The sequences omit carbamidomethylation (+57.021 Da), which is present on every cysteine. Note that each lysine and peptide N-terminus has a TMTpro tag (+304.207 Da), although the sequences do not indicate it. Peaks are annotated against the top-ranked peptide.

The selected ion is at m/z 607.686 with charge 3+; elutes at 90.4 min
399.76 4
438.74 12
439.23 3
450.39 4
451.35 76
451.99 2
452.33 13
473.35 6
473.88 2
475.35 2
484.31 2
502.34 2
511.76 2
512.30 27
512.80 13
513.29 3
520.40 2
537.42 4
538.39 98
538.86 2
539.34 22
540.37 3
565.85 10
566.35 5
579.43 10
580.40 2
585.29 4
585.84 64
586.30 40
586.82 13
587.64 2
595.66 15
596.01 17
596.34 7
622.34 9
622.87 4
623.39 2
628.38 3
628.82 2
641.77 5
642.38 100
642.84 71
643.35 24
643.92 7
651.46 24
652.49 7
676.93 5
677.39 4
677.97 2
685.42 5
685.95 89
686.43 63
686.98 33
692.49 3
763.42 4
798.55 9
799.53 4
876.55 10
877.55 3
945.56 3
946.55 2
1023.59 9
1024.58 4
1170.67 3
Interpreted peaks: 451.35 = y1; 538.39 = y2; 651.46 = y3; 798.55 = y4; 399.76 = y4²⁺; 945.56 = y5; 473.35 = y5²⁺; 763.42 = b4; 876.55 = b5; 438.74 = b5²⁺; 1023.59 = b6; 512.30 = b6²⁺; 1170.67 = b7; 585.84 = b7²⁺; 642.38 = b8²⁺; 685.95 = b9²⁺; 676.93 = b9-H2O²⁺; 652.49 = y3 iso1; 799.53 = y4 iso1; 877.55 = b5 iso1; 946.55 = y5 iso1; 1024.58 = b6 iso1
Shortlist:
* DTQNIFFISK [0.99]
Elemental formula: C72[13C]14H135N15[15N]4O23 | Matched intensity: 56% | Bond coverage: 6 of 9 | Observed mass: 1820.036 Da | Stretches of unproven order: D1-N4

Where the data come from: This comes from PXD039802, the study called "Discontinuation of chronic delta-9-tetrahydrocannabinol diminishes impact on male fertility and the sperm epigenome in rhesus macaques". The sample analysed here came from Macaca mulatta. Experimental condition: run type: fraction series; material: seminal fluid; mixed conditions: pre-THC, moderate THC, heavy THC and post-discontinuation samples plus pooled reference. Proteins were subjected to digestion with trypsin. Data were collected on Orbitrap Fusion. Fragment tolerance: 0.5 m/z.